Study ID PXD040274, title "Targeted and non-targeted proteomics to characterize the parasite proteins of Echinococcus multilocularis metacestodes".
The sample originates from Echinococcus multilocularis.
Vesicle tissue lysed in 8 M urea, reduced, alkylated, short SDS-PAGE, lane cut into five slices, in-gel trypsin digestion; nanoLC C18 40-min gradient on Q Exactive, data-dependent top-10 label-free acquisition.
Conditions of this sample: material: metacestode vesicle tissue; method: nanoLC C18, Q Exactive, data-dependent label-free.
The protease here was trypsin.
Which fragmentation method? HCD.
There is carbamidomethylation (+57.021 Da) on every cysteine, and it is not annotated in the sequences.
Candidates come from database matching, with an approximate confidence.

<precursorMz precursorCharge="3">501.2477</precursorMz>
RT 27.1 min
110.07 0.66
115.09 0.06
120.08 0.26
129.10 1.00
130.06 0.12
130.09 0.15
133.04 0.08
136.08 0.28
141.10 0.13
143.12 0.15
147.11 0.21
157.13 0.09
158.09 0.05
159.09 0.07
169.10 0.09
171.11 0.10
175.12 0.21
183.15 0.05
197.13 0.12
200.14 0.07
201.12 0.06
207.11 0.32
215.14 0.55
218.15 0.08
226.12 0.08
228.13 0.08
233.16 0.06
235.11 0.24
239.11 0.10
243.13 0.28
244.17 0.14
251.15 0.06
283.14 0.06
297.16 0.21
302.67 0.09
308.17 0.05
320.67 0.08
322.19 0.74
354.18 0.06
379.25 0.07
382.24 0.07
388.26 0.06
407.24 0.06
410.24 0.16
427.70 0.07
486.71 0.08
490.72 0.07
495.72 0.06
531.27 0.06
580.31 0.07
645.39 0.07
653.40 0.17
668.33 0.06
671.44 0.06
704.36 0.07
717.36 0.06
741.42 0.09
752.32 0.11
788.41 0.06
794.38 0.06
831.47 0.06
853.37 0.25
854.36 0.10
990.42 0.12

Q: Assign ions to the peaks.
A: y(1) +R 175.12, y(2) +F 322.19, y(6) 752.32, y(7) +T 853.37, y(8) +H 990.42, y(8)(2+) 495.72, b(2) +LE 243.13, y(1)-NH3 158.09, y(8)-H2O(2+) 486.71, a(2) 215.14, GLH internal 308.17, VGLH internal 407.24, imm. H 110.07, imm. F 120.08

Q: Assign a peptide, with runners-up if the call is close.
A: LEVGLHTEEGDFR - 99%

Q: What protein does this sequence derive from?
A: NudC domain-containing protein 1 (EmuJ_000124100, A0A087VZ18), residues 339 to 351.